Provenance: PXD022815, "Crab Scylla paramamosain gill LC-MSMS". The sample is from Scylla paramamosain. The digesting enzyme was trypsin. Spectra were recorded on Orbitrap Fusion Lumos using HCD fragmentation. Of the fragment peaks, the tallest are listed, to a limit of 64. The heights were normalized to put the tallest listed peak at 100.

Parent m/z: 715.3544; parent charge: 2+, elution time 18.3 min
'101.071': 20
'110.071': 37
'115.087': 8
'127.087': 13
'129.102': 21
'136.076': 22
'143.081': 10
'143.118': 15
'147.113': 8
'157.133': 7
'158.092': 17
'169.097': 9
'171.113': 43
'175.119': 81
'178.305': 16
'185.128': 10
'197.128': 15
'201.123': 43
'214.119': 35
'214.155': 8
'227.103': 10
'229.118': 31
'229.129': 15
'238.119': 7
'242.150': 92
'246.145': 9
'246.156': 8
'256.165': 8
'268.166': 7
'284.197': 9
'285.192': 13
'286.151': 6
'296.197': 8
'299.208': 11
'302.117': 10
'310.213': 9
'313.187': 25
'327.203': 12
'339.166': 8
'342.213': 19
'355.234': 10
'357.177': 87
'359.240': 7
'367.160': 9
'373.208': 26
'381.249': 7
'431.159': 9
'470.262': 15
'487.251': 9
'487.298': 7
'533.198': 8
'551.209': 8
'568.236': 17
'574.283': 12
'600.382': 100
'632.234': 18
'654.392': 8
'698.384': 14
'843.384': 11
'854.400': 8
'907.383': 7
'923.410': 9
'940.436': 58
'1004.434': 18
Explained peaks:
- y1 +K, 147.11
- y3 +PE, 373.21
- y4 +N, 487.25
- y5 +S, 574.28
- y8 +GM(+15.99)E, 907.38
- y9 +P, 1004.43
- b2 +VA, 171.11
- b3 +A, 242.15
- b4 +A, 313.19
- y1-H2O, 129.10
- y8-CH4SO, 843.38
- y9-CH4SO, 940.44
- a2, 143.12
- a3, 214.16
- a4, 285.19
- int AAA, 214.12
- int AAL, 256.17
- int LPG, 268.17
- int PGM(+15.99), 302.12
- int AAAL, 327.20
- int PGM(+15.99)E, 431.16
- int PGM(+15.99)ESN, 632.23
Match: VAAALPGM(+15.99)ESNPEK 99%
Modified residues: oxidation on M8 | Formula: C60H100N16O22S | Calculated mass: 1428.6919 Da | Share of listed intensity explained: 38% | Source protein: Rab6 (O3P69_007569, A0AAW0UXT0) | Location: 170-183 | Organism: Scylla paramamosain | Measured neutral mass: 1428.694 Da